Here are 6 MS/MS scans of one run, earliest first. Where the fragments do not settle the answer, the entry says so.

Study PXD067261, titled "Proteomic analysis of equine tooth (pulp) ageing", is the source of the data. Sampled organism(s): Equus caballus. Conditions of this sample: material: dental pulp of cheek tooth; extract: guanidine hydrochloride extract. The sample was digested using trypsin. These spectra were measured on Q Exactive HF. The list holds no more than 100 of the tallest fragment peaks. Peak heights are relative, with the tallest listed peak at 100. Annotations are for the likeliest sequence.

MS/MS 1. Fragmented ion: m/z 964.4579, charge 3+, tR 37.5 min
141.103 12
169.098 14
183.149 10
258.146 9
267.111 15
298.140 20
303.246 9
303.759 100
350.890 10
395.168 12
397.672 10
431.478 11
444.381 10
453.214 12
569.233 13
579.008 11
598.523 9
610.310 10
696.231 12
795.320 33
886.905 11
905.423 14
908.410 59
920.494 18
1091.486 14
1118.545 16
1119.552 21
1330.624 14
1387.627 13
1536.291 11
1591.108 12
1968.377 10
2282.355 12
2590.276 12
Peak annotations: {"905.423": "y8+", "453.214": "y8++", "1091.486": "y10+", "1330.624": "y13+", "1387.627": "y14+", "267.111": "b2+", "395.168": "b3+", "569.233": "b5+", "795.320": "b7+", "908.410": "b8+", "1118.545": "b10+", "258.146": "y2-H2O+", "298.140": "internal PAE", "1119.552": "b10+ isotope"}
Possible sequences:
* HEQSSPEIPLPAESGPAAGEGKEEGEEK via the M+2 peak	90%
PTMs: none
Share of listed intensity explained: 46%
Protein match: A-kinase anchoring protein 12 (AKAP12, A0A3Q2H659)
Position in protein: 235-262
Protein's organism: Equus caballus

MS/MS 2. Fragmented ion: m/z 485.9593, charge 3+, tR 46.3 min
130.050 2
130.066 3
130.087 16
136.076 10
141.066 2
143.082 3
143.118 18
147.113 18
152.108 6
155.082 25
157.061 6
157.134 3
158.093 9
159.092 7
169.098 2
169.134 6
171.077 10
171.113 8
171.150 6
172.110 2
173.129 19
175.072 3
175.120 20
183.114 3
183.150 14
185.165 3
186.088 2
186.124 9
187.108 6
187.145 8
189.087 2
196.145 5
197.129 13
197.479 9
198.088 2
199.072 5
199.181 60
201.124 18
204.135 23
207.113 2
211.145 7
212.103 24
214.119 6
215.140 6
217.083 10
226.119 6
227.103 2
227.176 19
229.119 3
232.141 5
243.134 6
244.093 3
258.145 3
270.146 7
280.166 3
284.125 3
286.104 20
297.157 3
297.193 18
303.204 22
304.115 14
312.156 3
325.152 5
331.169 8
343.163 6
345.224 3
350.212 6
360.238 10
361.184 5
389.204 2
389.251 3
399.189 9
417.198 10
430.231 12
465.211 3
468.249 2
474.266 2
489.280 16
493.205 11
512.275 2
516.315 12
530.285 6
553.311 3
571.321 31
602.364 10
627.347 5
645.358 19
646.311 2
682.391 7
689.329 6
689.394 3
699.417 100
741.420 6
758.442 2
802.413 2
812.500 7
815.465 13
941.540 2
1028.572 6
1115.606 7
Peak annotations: {"147.113": "y1+", "360.238": "y3+", "489.280": "y4+", "602.364": "y5+", "699.417": "y6+", "350.212": "y6++", "812.500": "y7+", "941.540": "y8+", "1028.572": "y9+", "1115.606": "y10+", "227.176": "b2+", "130.087": "y1-NH3+", "172.110": "y3-NH3++", "682.391": "y6-NH3+", "199.181": "a2+", "286.104": "internal SSE-H2O", "304.115": "internal SSE", "417.198": "internal LSSE", "553.311": "internal PIEGR"}
Possible sequences:
* LLLSSEIPIEGRK via the M+1 peak	98%
PTMs: none
Share of listed intensity explained: 35%
Protein match: Adipocyte plasma membrane-associated protein (APMAP, F7CSZ7)
Position in protein: 180-192
Protein's organism: Equus caballus

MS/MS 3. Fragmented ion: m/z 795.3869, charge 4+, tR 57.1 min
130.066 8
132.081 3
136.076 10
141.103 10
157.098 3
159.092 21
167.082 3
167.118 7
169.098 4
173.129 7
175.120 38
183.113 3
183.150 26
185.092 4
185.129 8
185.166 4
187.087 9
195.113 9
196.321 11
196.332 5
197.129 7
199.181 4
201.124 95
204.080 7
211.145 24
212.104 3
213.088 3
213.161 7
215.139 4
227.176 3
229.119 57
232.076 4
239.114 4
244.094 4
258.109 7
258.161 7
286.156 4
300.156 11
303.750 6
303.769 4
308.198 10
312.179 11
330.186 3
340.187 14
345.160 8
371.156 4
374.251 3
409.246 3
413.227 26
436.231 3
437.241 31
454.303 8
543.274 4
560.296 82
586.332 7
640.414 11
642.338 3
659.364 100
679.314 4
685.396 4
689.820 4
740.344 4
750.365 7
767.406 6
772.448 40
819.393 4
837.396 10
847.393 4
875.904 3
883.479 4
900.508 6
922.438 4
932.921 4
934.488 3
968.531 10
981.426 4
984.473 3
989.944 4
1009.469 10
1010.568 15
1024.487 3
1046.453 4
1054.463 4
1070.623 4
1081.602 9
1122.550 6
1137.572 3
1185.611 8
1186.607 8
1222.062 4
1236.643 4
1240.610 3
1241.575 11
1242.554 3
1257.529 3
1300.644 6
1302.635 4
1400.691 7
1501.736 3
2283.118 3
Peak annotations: {"175.120": "y1+", "312.179": "y2+", "413.227": "y3+", "560.296": "y4+", "659.364": "y5+", "330.186": "y5++", "772.448": "y6+", "900.508": "y7+", "1186.607": "y10+", "1400.691": "y12+", "1501.736": "y13+", "1222.062": "y21++", "229.119": "b2+", "300.156": "b3+", "543.274": "y4-NH3+", "642.338": "y5-NH3+", "883.479": "y7-NH3+", "201.124": "a2+", "141.103": "internal AP-CO", "157.098": "internal PS-CO", "167.082": "internal PS-H2O", "167.118": "internal PP-CO", "169.098": "internal AP", "183.150": "internal PL-CO", "185.092": "internal PS", "185.129": "internal LA", "185.166": "internal IV-CO", "195.113": "internal PP", "211.145": "internal PL", "213.161": "internal IV", "239.114": "internal HT", "244.094": "internal N(deam)Q", "258.109": "internal QE", "308.198": "internal PPL", "340.187": "internal PLE", "437.241": "internal PPLE"}
Possible sequences:
* DLAPPLEPSESFQEHTVDGNN(deam)QIVFTHR	25%
* DLAPPLEPSESFQEHTVDGN(deam)NQIVFTHR	15%
* DLAPPLEPSESFQ(deam)EHTVDGNNQIVFTHR	10%

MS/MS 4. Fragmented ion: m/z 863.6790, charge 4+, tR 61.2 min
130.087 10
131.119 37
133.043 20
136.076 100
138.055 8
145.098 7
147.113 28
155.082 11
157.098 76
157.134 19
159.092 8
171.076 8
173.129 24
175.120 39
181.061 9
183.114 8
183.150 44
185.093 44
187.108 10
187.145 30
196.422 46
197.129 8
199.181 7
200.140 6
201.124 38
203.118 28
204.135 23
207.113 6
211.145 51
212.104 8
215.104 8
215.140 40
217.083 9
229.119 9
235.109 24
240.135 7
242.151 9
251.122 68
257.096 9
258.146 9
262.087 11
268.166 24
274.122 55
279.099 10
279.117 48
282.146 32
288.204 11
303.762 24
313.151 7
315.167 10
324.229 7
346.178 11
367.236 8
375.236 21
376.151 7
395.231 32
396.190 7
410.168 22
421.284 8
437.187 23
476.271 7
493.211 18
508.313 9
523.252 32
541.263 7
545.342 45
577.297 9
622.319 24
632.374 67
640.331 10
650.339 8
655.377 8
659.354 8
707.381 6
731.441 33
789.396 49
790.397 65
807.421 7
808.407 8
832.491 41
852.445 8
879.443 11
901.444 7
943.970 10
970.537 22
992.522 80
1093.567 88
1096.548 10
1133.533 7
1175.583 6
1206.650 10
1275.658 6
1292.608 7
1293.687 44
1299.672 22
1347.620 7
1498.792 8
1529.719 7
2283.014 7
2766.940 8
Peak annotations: {"147.113": "y1+", "204.135": "y2+", "577.297": "y5+", "1299.672": "y12+", "650.339": "y12++", "1498.792": "y14+", "807.421": "y15++", "943.970": "y18++", "185.093": "b2+", "282.146": "b3+", "395.231": "b4+", "508.313": "b5+", "130.087": "y1-NH3+", "187.108": "y2-NH3+", "315.167": "y3-H2O+", "157.098": "a2+", "367.236": "a4+", "240.135": "internal IGS-H2O", "258.146": "internal IGS", "268.166": "internal APV", "324.229": "internal PLI", "421.284": "internal PPLI", "136.076": "immonium Y"}
Possible sequences:
* SPPLIGSESAYDSFLSADDKAPVRGPESPFEGK via the M+1 peak	90%
PTMs: none
Share of listed intensity explained: 23%
Protein match: Microtubule associated protein 1B (MAP1B, A0A9L0TGU3)
Position in protein: 1357-1389
Protein's organism: Equus caballus

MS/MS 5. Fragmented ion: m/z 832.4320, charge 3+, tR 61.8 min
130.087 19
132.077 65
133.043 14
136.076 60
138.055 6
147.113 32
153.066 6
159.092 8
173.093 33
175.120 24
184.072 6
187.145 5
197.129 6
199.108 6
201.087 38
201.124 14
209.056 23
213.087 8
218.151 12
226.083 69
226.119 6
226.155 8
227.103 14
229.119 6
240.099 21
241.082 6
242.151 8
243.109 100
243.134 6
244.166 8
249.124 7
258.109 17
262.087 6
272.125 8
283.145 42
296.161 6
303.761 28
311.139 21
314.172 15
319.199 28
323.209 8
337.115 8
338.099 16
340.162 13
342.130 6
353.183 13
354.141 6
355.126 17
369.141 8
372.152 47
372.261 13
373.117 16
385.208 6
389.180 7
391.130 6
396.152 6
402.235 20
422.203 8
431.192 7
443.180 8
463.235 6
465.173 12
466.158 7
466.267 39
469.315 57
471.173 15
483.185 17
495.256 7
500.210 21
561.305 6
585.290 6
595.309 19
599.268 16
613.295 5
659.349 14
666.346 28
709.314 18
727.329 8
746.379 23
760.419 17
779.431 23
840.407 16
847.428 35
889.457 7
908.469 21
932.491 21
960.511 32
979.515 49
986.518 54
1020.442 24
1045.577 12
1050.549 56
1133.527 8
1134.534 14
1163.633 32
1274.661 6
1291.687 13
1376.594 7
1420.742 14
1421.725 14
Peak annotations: {"175.120": "y1+", "659.349": "y6+", "746.379": "y7+", "847.428": "y8+", "960.511": "y9+", "932.491": "b8+", "1045.577": "b9+", "585.290": "y5-NH3+", "133.043": "immonium C(cam)"}
Possible sequences:
* IPQSHIQQIC(cam)ETVLTSGENLAR via the M+1 peak	85%
PTMs: carbamidomethylation on C10
Share of listed intensity explained: 10%
Protein match: Glutathione S-transferase LANCL1 (LANCL1, F6X0A7)
Position in protein: 174-195
Protein's organism: Equus caballus

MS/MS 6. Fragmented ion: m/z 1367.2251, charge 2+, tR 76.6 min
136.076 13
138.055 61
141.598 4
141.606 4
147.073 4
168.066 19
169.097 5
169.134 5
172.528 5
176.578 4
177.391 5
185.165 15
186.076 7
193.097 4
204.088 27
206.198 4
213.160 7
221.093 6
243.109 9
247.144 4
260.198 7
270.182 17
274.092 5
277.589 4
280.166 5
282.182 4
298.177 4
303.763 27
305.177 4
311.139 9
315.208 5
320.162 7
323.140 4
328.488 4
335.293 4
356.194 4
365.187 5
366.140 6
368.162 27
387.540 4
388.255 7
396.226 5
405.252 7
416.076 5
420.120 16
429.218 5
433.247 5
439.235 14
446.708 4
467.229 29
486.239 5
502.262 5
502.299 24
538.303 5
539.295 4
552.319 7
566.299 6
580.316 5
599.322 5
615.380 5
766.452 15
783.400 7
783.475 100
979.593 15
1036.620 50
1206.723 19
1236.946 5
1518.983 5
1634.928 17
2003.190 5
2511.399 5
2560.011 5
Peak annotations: {"260.198": "y2+", "388.255": "y4+", "502.299": "y5+", "615.380": "y6+", "783.475": "y8+", "979.593": "y10+", "1036.620": "y11+", "1206.723": "y13+", "1634.928": "y17+", "213.160": "b2+", "270.182": "b3+", "433.247": "b4+", "580.316": "b5+", "766.452": "y8-NH3+", "185.165": "a2+", "405.252": "a4+", "552.319": "a5+", "169.097": "internal PA", "193.097": "internal GY-CO", "221.093": "internal GY", "243.109": "internal NGA", "247.144": "internal FV", "280.166": "internal PSL-H2O", "282.182": "internal PAI", "298.177": "internal PSL", "311.139": "internal YF", "320.162": "internal VGY", "356.194": "internal AING", "368.162": "internal GYF", "396.226": "internal PAIN", "420.120": "internal SGC(cam)D", "429.218": "internal PSLM", "467.229": "internal VGYF", "486.239": "internal PSLMG", "599.322": "internal PSLMGI", "136.076": "immonium Y"}
Possible sequences:
* IVGYFVSGC(cam)DPSLMGIGPVPAINGALK via the M+1 peak	99%
PTMs: carbamidomethylation on C9
Share of listed intensity explained: 63%
Protein match: Mitochondrial 3-ketoacyl-CoA thiolase-like protein (ACAA2, K9K2H8)
Position in protein: 279-305
Protein's organism: Equus caballus